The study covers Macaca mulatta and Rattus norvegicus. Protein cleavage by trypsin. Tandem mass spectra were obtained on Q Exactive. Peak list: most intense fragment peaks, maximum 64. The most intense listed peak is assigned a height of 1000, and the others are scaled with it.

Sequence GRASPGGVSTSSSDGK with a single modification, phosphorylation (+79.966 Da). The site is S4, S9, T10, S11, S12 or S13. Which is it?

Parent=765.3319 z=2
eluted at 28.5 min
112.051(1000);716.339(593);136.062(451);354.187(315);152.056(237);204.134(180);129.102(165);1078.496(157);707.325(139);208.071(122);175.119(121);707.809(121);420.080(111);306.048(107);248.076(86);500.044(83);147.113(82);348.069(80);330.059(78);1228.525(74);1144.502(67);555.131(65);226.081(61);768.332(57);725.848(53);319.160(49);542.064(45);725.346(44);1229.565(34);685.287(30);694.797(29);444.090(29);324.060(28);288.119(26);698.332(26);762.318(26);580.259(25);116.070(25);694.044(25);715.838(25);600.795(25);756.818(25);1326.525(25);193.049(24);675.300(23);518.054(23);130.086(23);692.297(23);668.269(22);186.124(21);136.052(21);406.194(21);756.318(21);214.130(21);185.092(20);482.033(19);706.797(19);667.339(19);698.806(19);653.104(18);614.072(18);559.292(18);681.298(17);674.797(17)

ion(s): b(8) at 762.318, y(8) at 768.332 and y(12) at 1078.496 | fits: S4 | does not fit: S9. Ion(s) b(8) at 762.318, y(8) at 768.332 and y(12) at 1078.496: match for S4, no match for T10. The modification must be on S4, not on S11, to fit b(8) at 762.318, y(8) at 768.332 and y(12) at 1078.496. So it is S4: GRAS(+79.97)PGGVSTSSSDGK.

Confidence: near certain, 99%
Peak annotations: 129.102 -> y(1)-H2O, 130.086 -> y(1)-NH3, 147.113 -> y(1), 186.124 -> y(2)-H2O, 204.134 -> y(2), 214.130 -> b(2), 319.160 -> y(3), 354.187 -> b(4)-H3PO4, 406.194 -> y(4), 580.259 -> y(6), 681.298 -> y(7), 716.339 -> precursor-H3PO4++, 756.318 -> precursor-H2O++, 756.818 -> precursor-NH3++, 762.318 -> b(8), 768.332 -> y(8), 1078.496 -> y(12), 1326.525 -> b(14)